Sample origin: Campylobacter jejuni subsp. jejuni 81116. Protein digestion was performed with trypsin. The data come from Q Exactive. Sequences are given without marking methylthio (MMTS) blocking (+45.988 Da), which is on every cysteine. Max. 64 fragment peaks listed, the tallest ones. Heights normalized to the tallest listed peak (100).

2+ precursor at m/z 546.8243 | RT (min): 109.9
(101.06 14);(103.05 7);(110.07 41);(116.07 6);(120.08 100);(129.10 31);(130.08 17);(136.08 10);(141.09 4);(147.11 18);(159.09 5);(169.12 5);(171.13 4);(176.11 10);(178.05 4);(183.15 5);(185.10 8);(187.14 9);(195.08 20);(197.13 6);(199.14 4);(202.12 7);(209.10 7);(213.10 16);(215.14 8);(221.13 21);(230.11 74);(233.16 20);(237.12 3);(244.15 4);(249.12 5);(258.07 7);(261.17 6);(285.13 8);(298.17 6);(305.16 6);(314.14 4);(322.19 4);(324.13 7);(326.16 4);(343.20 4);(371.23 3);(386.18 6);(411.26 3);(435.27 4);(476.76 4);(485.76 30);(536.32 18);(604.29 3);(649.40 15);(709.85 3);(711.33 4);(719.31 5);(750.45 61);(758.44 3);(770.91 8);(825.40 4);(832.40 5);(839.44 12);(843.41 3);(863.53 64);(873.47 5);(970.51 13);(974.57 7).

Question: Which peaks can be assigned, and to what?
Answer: y2 +FR at 322.19; y3 +I at 435.27; y4 +T at 536.32; y5 +L at 649.40; y6 +T at 750.45; y7 +I at 863.53; b2 +TQ at 230.11; b3 +I at 343.20; y2-NH3 at 305.16; y8-NH3 at 974.57; a2 at 202.12; internal IT-H2O at 197.13; internal IT at 215.14; imm(F) at 120.08

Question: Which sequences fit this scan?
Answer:
#1 TQITLTIFR, 99%